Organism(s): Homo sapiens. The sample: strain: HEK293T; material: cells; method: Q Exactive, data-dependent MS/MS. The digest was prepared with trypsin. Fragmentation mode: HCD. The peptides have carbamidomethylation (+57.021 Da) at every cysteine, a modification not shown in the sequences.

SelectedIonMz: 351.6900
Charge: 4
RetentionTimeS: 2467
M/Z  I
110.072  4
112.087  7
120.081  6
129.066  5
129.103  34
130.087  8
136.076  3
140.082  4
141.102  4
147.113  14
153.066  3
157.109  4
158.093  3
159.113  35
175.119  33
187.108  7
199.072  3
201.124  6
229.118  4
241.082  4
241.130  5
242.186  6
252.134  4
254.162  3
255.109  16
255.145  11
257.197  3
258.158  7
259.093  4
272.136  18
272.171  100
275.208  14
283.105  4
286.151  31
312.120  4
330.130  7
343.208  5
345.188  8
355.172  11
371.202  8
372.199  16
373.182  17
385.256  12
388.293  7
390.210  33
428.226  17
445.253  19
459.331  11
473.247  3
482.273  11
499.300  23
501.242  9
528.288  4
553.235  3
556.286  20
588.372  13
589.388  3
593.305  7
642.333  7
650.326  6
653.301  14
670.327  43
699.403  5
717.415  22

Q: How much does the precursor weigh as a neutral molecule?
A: M = (m/z − 1.00728) × 4 = 1402.731 Da.

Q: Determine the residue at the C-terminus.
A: Lysine (K).

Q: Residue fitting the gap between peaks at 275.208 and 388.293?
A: The peaks are 113.085 apart, matching leucine or isoleucine (L/I) with residue mass 113.084.

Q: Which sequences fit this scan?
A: RESQSVEEALKK (fairly high)

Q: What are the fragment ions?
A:
112.087: R-NH3 immonium
129.103: y1-H2O
130.087: y1-NH3
147.113: y1
257.197: y2-H2O
258.158: a2
275.208: y2
286.151: b2
312.120: internal-EEA-H2O
330.130: internal-EEA
345.188: a3
355.172: b3-H2O
373.182: b3
388.293: y3
459.331: y4
473.247: a4
501.242: b4
588.372: y5
699.403: y6-H2O
717.415: y6

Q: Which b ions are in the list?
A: b2, b3 and b4.